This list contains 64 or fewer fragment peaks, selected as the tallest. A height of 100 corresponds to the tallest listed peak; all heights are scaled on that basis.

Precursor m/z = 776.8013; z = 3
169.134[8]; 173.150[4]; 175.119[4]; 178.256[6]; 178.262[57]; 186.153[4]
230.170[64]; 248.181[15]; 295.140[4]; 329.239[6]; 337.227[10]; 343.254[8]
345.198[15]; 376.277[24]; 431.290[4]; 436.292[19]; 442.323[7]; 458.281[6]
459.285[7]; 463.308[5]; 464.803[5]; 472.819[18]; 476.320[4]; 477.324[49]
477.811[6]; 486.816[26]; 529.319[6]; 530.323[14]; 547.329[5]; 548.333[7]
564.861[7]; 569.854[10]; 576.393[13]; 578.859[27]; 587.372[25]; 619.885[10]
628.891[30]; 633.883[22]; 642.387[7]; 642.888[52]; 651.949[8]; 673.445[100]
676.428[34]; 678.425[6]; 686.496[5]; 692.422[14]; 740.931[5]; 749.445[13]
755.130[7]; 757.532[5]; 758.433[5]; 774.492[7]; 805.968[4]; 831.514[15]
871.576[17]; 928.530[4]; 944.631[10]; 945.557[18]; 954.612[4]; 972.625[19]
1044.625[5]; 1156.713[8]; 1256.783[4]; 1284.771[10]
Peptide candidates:
- [+229.1629]-VK[+229.1629]ANTPSQVNGTPVTK[+229.1629], 99%
Modified residues: a TMT 6/10/11-plex tag on the N-terminus, a TMT 6/10/11-plex tag on K2 and a TMT 6/10/11-plex tag on K16
Elemental formula: C94[13C]12H181N24[15N]3O30
Calculated monoisotopic mass: 2327.3781 Da
Precursor mass error: +1.7 ppm
Explained intensity: 62%
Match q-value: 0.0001
Neutral mass: 2327.382 Da
Interpreted peaks: y4 at 673.445, whole tag at 230.170, b8++ at 642.888, y2 at 477.324, b7++ at 578.859, b5++ at 486.816, y1 at 376.277, b8-H2O++ at 633.883, b5 at 972.625, b4++ at 436.292, y7 at 945.557, b4 at 871.576, y6 at 831.514, b9++ at 692.422, b10++ at 749.445, y3 at 576.393, a5 at 944.631, b8 at 1284.771, y4++ at 337.227, b7-H2O++ at 569.854, b7 at 1156.713, y5 at 774.492, b1 at 329.239, b5-H2O++ at 477.811, y8 at 1044.625, b2 at 686.496, b10-NH3++ at 740.931, b3 at 757.532, b5-H2O at 954.612, y7-NH3 at 928.530

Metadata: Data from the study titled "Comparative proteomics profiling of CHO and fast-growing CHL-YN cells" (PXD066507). The material is from Cricetulus griseus. Conditions of this sample: tmt channels: CHO-K1-IgG cells, CHL-YN-IgG cells, lung tissue (triplicates); fraction: 24. Peptides were produced with trypsin as the protease. Fragmentation by HCD; spectra measured on Orbitrap Fusion Lumos.